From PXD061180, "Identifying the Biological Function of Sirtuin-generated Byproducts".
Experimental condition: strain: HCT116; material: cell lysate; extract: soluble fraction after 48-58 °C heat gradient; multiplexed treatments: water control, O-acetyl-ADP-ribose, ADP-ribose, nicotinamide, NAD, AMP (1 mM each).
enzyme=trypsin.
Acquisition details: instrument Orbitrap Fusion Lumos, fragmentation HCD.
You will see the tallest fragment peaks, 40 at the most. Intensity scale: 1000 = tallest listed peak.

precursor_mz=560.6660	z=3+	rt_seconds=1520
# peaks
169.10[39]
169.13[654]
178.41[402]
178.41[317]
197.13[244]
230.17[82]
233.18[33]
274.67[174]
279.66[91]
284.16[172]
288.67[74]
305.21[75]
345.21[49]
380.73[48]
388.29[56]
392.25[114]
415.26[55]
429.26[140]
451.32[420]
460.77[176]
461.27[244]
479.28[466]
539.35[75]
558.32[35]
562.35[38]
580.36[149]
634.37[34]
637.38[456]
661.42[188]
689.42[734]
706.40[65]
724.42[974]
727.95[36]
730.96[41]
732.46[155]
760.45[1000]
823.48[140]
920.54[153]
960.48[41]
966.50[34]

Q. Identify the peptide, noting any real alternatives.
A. {"[+304.2071]-SSPLAPVSGEK[+304.2071]": "99%"}

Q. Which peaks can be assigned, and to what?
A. 169.10 [internal-AP] | 169.13 [internal-PV-CO] | 197.13 [internal-PV] | 284.16 [internal-PVS] | 305.21 [whole tag] | 392.25 [b(1)] | 451.32 [y(1)] | 460.77 [y(6)++] | 461.27 [b(2)-H2O] | 479.28 [b(2)] | 558.32 [b(3)-H2O] | 562.35 [y(2)-H2O] | 580.36 [y(2)] | 637.38 [y(3)] | 661.42 [a(4)] | 689.42 [b(4)] | 706.40 [y(4)-H2O] | 724.42 [y(4)] | 732.46 [a(5)] | 760.45 [b(5)] | 823.48 [y(5)] | 920.54 [y(6)]

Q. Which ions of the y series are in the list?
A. y1, y2, y3, y4, y5 and y6.